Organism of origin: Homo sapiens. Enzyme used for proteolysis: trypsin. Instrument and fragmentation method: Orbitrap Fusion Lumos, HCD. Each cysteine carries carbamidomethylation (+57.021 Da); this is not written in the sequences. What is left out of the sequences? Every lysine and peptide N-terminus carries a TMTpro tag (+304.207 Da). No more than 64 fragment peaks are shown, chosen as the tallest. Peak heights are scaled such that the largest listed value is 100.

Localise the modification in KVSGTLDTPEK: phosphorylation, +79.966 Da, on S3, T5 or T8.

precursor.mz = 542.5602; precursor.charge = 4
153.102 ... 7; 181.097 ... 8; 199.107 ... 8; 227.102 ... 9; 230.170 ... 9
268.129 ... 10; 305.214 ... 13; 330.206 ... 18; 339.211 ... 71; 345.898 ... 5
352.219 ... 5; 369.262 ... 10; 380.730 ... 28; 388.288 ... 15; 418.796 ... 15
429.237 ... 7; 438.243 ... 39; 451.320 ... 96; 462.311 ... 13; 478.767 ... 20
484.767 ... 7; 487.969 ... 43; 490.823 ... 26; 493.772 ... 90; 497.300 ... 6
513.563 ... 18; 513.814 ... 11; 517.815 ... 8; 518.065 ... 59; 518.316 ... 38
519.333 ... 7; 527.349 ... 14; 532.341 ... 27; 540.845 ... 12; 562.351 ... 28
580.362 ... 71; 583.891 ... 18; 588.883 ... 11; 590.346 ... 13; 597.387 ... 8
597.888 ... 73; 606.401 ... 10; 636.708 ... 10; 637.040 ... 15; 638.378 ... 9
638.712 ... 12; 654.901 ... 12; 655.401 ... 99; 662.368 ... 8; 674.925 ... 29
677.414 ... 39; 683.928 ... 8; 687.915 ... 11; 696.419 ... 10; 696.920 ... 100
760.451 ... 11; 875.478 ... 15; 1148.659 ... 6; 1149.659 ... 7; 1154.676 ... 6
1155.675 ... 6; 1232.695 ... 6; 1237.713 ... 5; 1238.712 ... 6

The site is T8, that is, KVSGTLDT(ph)PEK. The assignment to T8 agrees with b6++ at 597.888 and b7++ at 655.401, while the assignment to T5 does not. Judged by b4++ at 490.823, b6++ at 597.888 and b7++ at 655.401, the fit is to T8 and not to S3.

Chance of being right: 99%
Labelled peaks: {"451.320": "y1", "580.362": "y2", "677.414": "y3", "339.211": "y3++", "369.262": "b1++", "418.796": "b2++", "462.311": "b3++", "490.823": "b4++", "597.888": "b6++", "655.401": "b7++", "562.351": "y2-H2O", "330.206": "y3-H2O++", "760.451": "y4-H3PO4", "380.730": "y4-H3PO4++", "875.478": "y5-H3PO4", "438.243": "y5-H3PO4++", "532.341": "b5-H2O++", "588.883": "b6-H2O++", "696.920": "b8-H3PO4++", "518.065": "prec-H3PO4++++", "199.107": "int. PE-CO", "227.102": "int. PE", "305.214": "intact tag", "518.316": "prec-H3PO4++++ isotope"}